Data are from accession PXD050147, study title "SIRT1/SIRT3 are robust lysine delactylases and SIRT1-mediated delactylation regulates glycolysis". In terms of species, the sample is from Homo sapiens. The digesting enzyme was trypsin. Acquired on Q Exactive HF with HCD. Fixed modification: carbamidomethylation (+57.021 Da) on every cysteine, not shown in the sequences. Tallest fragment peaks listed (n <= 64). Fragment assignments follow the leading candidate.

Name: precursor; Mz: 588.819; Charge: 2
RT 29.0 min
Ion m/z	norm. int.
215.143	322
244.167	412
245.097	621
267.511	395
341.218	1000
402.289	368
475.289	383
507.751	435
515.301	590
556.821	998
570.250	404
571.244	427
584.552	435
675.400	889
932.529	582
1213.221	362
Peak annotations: y4 (475.29), y5 (675.40), y8 (932.53), y9^2 (515.30), b2 (245.10), p-CH4SO^2 (556.82)
Possible peptides:
1) M[Oxidation]PSGIK[Lactyl]TNIK (prob. 40%)
2) other (prob. 60%)
Precursor neutral mass: 1175.623 Da